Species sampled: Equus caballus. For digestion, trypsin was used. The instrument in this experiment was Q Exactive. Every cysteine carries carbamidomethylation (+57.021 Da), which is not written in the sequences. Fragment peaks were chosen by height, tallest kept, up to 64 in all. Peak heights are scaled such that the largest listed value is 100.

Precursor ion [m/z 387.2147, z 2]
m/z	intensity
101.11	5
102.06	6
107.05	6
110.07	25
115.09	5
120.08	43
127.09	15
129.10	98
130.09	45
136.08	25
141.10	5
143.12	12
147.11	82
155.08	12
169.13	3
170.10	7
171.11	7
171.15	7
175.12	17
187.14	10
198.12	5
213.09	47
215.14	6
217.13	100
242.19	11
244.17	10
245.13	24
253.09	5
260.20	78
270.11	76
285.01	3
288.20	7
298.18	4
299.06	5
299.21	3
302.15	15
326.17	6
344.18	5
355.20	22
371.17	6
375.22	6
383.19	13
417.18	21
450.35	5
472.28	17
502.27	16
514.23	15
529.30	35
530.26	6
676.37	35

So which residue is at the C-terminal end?
K = lysine.

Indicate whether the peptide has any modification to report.
None.

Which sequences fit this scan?
PFGPDLK
How sure: very strong, 99%

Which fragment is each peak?
Imm-K = 101.11 | Imm-F = 120.08 | internal GP-CO = 127.09 | y1-H2O = 129.10 | y1-NH3 = 130.09 | y1 = 147.11 | internal GP = 155.08 | internal PD = 213.09 | a2 = 217.13 | y2-H2O = 242.19 | b2 = 245.13 | y2 = 260.20 | internal GPD = 270.11 | b3 = 302.15 | internal PDL = 326.17 | y3 = 375.22 | internal GPDL = 383.19 | internal FGPD = 417.18 | y4 = 472.28 | b5 = 514.23 | y5 = 529.30 | y6 = 676.37

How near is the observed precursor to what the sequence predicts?
With a calculated m/z of 387.2132, the error comes to +3.8 ppm.

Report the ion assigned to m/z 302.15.
Peak at m/z 302.15, assigned b3: the first 3 residues (PFG), charge 1+.

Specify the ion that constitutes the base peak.
The ion at m/z 217.13 is a2, corresponding to the first 2 residues (PF), charge 1+, minus CO.

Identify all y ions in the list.
y1, y2, y3, y4, y5 and y6.